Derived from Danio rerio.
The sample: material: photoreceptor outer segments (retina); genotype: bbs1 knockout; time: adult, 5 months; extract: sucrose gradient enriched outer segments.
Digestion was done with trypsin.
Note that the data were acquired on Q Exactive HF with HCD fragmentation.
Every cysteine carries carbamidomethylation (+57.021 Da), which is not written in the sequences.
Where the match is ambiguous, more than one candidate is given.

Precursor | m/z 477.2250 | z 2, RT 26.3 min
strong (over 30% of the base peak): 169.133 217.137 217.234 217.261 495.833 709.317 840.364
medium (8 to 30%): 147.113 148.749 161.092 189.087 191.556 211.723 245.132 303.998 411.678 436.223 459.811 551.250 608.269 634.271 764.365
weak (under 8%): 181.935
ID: IMTGDAMSK, 99%
Elemental formula: C38H68N10O14S2
Monoisotopic mass: 952.4358 Da
Error: -0.4 ppm
Explained intensity: 46%
Bonds covered: 6 of 8
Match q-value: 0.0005
Protein: Coactosin-like protein (cotl1, Q6PFT7)
Taxon: Danio rerio
Neutral mass: 952.435 Da
Residues whose order the peaks leave open: A6-S8
What each peak is: y1 = 147.113, a2 = 217.137, b2 = 245.132, y8-H2O 2+ = 411.678, y4 = 436.223, y5 = 551.250, y6 = 608.269, y7 = 709.317, y8 = 840.364